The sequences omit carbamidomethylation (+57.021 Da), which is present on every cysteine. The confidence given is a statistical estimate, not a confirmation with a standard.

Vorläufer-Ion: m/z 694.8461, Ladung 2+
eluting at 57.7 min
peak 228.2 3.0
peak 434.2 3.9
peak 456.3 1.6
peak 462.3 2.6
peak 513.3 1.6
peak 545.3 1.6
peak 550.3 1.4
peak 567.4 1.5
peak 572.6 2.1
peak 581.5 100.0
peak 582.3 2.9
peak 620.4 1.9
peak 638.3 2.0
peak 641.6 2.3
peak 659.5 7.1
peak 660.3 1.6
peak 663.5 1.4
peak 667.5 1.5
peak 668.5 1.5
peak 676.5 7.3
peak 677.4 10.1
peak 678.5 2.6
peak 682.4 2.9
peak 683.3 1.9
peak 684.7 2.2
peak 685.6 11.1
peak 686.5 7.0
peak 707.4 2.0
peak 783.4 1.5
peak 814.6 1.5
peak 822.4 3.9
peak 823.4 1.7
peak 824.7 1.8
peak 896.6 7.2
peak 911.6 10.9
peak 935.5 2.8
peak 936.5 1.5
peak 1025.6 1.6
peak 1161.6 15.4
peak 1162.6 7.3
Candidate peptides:
  LNPELDSSVTEGK (near certain, 99%)
Mods: none | Formula: C58H97N15O24 | Precursor mass error: -3.9 ppm | Bonds covered: 6 of 12 | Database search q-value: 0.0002 | Neutral mass: 1387.678 Da | Order not shown by the fragments: P3-E4, S7-V9, T10-K13
Explained peaks:
| m/z | ion |
|---|---|
| 434.2 | y4 |
| 707.4 | y7 +SSV |
| 822.4 | y8 +D |
| 935.5 | y9 +L |
| 1161.6 | y11 +PE |
| 581.5 | y11^2+ |
| 638.3 | y12^2+ +N |
| 228.2 | b2 +LN |
| 567.4 | b5 +PEL |
| 682.4 | b6 +D |
| 550.3 | b5-17 |
| 685.6 | prec-18^2+ |
| 823.4 | y8 isotope |
| 936.5 | y9 isotope |
| 1162.6 | y11 isotope |

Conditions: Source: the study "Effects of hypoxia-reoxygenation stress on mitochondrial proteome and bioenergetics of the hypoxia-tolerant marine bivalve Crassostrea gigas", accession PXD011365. Material from Magallana gigas was analysed. Sample conditions: material: gill mitochondria; extract: phosphoprotein-enriched mitochondrial proteins. The proteins had been digested by trypsin. Tandem mass spectra were obtained by CID. Fragment tolerance: 0.5 m/z.